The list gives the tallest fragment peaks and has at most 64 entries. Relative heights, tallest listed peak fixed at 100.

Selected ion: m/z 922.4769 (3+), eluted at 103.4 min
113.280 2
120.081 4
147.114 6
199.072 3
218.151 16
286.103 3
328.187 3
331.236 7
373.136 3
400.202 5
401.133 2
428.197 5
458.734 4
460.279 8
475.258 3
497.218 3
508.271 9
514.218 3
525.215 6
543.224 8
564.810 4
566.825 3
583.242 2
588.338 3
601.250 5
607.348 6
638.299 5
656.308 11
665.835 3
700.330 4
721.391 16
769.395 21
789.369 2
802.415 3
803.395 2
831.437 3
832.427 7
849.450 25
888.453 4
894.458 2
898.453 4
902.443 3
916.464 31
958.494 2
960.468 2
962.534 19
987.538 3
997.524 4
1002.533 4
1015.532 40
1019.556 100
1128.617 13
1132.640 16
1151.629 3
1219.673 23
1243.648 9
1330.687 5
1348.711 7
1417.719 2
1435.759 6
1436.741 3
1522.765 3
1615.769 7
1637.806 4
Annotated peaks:
* 147.114 = y1
* 218.151 = y2
* 331.236 = y3
* 460.279 = y4
* 607.348 = y5
* 721.391 = y6
* 849.450 = y7
* 962.534 = y8
* 1019.556 = y9
* 1132.640 = y10
* 566.825 = y10++
* 1219.673 = y11
* 1348.711 = y12
* 1435.759 = y13
* 1637.806 = y15
* 428.197 = b4
* 543.224 = b5
* 656.308 = b6
* 769.395 = b7
* 916.464 = b8
* 1015.532 = b9
* 1128.617 = b10
* 1243.648 = b11
* 1330.687 = b12
* 1417.719 = b13
* 831.437 = y7-H2O
* 832.427 = y7-NH3
* 1002.533 = y9-NH3
* 525.215 = b5-H2O
* 638.299 = b6-H2O
* 898.453 = b8-H2O
* 997.524 = b9-H2O
* 1615.769 = b15-H2O
* 400.202 = a4
* 987.538 = a9
* 328.187 = internal VLD
* 475.258 = internal FVLD
* 120.081 = imm F
Top candidate: C[Carbamidomethyl]GPIDILFVLDSSESIGLQNFEIAK, 99%
Modified residues: carbamidomethylation on C1; Chemical formula: C124H197N29O40S; Precursor error: +3.4 ppm; Backbone bonds with an ion: 21 of 24; Protein: Collagen alpha-1(VI) chain (Col6a1, Q04857); Residues: 610-634; Taxon: Mus musculus; Order not fixed by the main ion series: C1-I4

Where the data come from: The protease here was trypsin. Acquisition: HCD on Orbitrap Fusion Lumos.